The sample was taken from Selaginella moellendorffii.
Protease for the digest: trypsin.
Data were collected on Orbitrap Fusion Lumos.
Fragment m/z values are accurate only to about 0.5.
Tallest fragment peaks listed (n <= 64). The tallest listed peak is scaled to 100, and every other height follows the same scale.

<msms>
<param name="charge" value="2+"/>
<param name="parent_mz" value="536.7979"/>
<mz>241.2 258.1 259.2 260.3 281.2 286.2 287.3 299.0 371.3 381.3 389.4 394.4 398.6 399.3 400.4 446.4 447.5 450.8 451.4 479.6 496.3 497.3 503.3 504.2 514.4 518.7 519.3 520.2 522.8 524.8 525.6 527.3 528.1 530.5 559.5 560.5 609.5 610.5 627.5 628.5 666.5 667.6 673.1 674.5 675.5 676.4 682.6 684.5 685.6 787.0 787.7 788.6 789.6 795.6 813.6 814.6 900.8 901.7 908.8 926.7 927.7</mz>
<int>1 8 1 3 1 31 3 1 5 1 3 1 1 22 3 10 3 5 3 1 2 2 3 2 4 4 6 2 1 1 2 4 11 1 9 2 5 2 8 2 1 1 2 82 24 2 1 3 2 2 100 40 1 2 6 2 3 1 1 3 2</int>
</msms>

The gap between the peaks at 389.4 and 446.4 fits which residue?
Observed 57.0, residue mass 57.0, matched to glycine (G).

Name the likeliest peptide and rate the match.
DGLIDLGELK
Confidence: 99%

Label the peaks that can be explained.
- y2, 260.3
- b3, 286.2
- y3, 389.4
- b4, 399.3
- b4 M+1, 400.4
- y4, 446.4
- y4 M+1, 447.5
- y8++, 450.8
- b5, 514.4
- parent-H2O++, 528.1
- y5, 559.5
- y5 M+1, 560.5
- b6-H2O, 609.5
- b6-H2O M+1, 610.5
- b6, 627.5
- b6 M+1, 628.5
- y6, 674.5
- y6 M+1, 675.5
- b7, 684.5
- b7 M+1, 685.6
- y7, 787.7
- y7 M+1, 788.6
- b8, 813.6
- b8 M+1, 814.6
- y8, 900.8
- y8 M+1, 901.7
- b9, 926.7
- b9 M+1, 927.7

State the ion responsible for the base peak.
mz=787.7; ion=y7; description=the last 7 residues (IDLGELK), charge 1+

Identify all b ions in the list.
b3, b4, b5, b6, b7, b8 and b9.